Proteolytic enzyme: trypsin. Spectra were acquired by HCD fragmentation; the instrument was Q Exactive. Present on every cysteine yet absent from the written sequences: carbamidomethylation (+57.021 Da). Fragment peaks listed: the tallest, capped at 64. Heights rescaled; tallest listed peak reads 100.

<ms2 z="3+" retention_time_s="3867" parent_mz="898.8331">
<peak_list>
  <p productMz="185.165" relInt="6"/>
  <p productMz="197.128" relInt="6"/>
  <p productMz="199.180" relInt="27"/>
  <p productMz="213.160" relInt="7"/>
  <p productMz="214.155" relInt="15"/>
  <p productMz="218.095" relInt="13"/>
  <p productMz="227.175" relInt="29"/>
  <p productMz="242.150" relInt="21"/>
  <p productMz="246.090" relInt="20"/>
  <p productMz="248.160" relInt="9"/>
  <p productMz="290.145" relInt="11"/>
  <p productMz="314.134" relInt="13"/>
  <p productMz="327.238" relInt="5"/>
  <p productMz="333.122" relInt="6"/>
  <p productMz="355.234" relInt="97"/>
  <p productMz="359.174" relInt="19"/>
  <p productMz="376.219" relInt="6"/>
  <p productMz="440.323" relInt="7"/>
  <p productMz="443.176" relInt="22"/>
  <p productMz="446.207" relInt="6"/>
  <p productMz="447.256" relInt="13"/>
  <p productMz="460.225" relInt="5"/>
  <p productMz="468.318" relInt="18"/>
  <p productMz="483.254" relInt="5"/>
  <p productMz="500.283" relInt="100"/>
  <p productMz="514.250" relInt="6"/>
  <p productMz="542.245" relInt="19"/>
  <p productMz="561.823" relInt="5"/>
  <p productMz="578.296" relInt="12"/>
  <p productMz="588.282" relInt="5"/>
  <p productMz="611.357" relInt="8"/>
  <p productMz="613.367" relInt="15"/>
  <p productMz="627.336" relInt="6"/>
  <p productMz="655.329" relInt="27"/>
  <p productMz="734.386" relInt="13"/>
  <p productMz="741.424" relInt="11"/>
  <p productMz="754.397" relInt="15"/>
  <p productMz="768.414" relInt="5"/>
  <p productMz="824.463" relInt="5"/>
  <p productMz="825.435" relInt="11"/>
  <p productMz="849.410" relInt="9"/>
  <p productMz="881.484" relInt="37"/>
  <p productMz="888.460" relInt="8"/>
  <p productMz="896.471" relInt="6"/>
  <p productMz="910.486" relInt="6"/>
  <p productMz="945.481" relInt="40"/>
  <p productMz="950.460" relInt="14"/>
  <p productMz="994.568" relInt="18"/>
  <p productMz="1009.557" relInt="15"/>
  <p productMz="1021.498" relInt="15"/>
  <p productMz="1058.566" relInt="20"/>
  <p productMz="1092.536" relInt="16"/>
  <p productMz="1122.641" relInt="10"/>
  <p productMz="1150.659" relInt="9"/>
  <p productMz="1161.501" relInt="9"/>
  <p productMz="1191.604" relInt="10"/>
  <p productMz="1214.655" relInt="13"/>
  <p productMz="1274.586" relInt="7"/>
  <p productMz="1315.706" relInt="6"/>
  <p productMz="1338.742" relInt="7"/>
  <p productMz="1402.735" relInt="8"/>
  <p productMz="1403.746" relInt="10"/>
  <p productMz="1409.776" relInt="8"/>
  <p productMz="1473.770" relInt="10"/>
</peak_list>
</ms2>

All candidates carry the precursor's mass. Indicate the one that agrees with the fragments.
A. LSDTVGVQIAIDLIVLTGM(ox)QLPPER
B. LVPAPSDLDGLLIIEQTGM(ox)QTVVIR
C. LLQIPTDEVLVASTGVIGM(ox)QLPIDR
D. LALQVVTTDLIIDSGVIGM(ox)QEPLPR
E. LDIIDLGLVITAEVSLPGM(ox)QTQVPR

LLQIPTDEVLVASTGVIGM(ox)QLPIDR (C). Compare the matched b and y ions: 1 for A, 1 for B, 17 for C, 1 for D and 0 for E.

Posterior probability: 99%
Assigned peaks:
- 185.165: int VL-CO
- 199.180: a2
- 213.160: int VL
- 214.155: int LQ-CO
- 227.175: b2
- 242.150: int LQ
- 290.145: y2
- 314.134: int PTD
- 327.238: a3
- 333.122: int GM(ox)Q
- 355.234: b3
- 440.323: a4
- 443.176: int PTDE
- 446.207: int IGM(ox)Q
- 468.318: b4
- 483.254: y4-NH3
- 500.283: y4
- 542.245: int PTDEV
- 613.367: y5
- 655.329: int PTDEVL
- 741.424: y6
- 824.463: y7-CH4SO
- 881.484: y8-CH4SO
- 888.460: y7
- 910.486: b8
- 945.481: y8
- 994.568: y9-CH4SO
- 1009.557: b9
- 1058.566: y9
- 1122.641: b10
- 1150.659: y11-CH4SO
- 1214.655: y11
- 1315.706: y12
- 1338.742: y13-CH4SO
- 1402.735: y13
- 1403.746: y13 13C
- 1409.776: y14-CH4SO
- 1473.770: y14